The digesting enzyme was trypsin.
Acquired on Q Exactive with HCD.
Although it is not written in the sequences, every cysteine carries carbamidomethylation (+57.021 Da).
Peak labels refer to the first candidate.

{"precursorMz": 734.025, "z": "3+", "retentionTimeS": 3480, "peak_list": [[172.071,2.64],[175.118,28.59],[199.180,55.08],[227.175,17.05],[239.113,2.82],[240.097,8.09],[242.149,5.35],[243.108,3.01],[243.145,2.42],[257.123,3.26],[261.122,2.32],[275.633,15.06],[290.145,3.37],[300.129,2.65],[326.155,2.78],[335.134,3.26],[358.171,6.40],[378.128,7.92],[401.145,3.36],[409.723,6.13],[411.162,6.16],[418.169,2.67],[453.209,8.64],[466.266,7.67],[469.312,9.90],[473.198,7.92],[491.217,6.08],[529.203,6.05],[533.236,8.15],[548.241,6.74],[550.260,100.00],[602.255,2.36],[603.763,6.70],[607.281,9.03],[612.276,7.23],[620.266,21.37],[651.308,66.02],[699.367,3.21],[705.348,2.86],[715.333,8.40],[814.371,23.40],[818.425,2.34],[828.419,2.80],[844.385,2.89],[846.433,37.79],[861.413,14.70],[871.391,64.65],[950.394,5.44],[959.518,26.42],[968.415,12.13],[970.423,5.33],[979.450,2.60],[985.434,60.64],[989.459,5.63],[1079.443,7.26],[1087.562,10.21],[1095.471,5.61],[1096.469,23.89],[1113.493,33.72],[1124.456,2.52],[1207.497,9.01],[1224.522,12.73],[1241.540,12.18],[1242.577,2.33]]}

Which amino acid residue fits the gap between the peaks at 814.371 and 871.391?
The spacing comes out at 57.020. That corresponds to glycine (G), residue mass 57.021.

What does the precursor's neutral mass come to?
Mass (neutral) 2199.053 Da, computed as (m/z − 1.00728) × 3.

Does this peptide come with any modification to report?
Yes, report a diglycine remnant of ubiquitin on K3.

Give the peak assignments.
[(175.12, "y1+ +R"), (290.15, "y2+ +D"), (453.21, "y3+ +Y"), (550.26, "y4+ +P"), (275.63, "y4++"), (651.31, "y5+ +T"), (326.16, "y5++"), (814.37, "y6+ +Y"), (871.39, "y7+ +G"), (985.43, "y8+ +N"), (1113.49, "y9+ +Q"), (1241.54, "y10+ +Q"), (227.18, "b2+ +LI"), (469.31, "b3+ +K[+114.0429]"), (699.37, "b5+ +DD"), (846.43, "b6+ +F"), (959.52, "b7+ +L"), (533.24, "y4-NH3+"), (968.42, "y8-NH3+"), (1096.47, "y9-NH3+"), (548.24, "y9-H2O++"), (1224.52, "y10-NH3+"), (612.28, "y10-H2O++"), (828.42, "b6-H2O+"), (199.18, "a2+"), (172.07, "int NG"), (242.15, "int LQ"), (243.11, "int QN"), (257.12, "int QQ"), (261.12, "int PY"), (300.13, "int QNG"), (335.13, "int NGY"), (358.17, "int K[+114.0429]D"), (378.13, "int DDF"), (473.20, "int K[+114.0429]DD"), (620.27, "int K[+114.0429]DDF")]

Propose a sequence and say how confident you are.
#1 LIK[+114.0429]DDFLQQNGYTPYDR (99%)